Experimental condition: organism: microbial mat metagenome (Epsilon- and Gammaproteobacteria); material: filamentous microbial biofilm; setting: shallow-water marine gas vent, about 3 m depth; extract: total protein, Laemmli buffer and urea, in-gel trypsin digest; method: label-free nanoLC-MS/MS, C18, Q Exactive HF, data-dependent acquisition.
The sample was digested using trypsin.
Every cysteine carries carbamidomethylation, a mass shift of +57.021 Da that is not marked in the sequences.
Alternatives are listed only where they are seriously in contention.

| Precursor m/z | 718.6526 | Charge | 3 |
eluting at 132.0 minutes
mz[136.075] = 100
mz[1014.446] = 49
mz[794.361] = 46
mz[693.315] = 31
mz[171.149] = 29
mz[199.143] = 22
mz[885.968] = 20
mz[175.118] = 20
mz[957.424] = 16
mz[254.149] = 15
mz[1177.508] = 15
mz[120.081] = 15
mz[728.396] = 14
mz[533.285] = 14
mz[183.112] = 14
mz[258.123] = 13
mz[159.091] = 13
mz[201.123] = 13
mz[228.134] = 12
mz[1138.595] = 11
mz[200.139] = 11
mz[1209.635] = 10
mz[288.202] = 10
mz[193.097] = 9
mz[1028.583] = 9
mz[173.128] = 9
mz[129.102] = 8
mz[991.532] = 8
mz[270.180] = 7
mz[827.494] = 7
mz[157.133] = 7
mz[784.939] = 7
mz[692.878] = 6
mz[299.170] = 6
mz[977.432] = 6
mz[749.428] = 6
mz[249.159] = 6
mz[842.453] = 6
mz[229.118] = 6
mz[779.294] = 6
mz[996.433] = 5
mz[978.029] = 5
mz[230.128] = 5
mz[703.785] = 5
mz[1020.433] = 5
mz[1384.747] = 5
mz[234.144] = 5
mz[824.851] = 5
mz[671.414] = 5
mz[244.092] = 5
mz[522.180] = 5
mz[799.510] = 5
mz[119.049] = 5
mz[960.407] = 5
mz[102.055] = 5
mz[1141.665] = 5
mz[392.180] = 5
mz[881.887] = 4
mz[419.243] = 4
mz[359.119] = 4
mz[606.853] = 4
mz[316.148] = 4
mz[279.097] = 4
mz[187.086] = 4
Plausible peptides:
1. VVAWYDNEYGYTCNMLR	secure, 99%
Mods: only the fixed ones
Elemental formula: C96H136N24O29S2
Theoretical neutral mass: 2152.9346 Da
Mass error: +0.6 ppm
Backbone bonds with an ion: 11 of 16
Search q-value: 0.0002
Neutral mass: 2152.936 Da
Assignments: 175.118 y1; 288.202 y2; 419.243 y3; 533.285 y4; 693.315 y5; 794.361 y6; 957.424 y7; 1014.446 y8; 1177.508 y9; 199.143 b2; 270.180 b3; 977.432 b8; 996.433 y8-H2O; 960.407 b8-NH3; 171.149 a2; 230.128 internal AW-CO; 244.092 internal NE; 258.123 internal AW; 279.097 internal YD; 359.119 internal DNE; 522.180 internal YDNE; 102.055 E immonium; 136.075 Y immonium; 159.091 W immonium